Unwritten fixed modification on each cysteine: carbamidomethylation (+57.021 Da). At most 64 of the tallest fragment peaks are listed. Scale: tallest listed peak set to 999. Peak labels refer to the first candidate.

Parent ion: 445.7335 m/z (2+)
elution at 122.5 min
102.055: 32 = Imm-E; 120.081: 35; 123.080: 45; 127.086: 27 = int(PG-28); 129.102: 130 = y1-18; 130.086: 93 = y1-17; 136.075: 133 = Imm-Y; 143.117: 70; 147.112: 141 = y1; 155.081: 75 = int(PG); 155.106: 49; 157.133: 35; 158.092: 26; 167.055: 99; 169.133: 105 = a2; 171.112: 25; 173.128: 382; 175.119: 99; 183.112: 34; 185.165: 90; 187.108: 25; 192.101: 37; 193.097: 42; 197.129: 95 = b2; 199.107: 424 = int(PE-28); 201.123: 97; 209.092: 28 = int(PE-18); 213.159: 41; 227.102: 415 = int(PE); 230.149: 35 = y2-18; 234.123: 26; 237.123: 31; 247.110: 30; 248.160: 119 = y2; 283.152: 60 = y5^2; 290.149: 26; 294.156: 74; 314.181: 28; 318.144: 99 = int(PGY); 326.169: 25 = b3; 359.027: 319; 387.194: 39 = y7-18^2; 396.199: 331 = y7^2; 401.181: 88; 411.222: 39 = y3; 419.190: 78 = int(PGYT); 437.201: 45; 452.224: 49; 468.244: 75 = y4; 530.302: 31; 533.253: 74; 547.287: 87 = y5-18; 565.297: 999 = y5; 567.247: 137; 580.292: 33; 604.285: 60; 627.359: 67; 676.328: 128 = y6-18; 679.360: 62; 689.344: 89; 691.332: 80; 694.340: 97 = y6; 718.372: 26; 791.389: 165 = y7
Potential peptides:
1) VPEPGYTK (near certain, 99%)
Modified residues: none
Chemical formula: C41H63N9O13
Precursor mass error: -2.3 ppm
Share of listed intensity explained: 61%
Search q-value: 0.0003
Protein: Small proline-rich protein 3 (SPRR3, Q9UBC9)
Organism: Homo sapiens
Neutral mass: 889.452 Da

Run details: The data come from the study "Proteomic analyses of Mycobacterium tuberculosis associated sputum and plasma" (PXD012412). The study covers Mycobacterium tuberculosis and Homo sapiens. Sample conditions: material: blood plasma; extract: FASP tryptic digest. Peptides were generated by digestion with trypsin. Acquired on Q Exactive with HCD.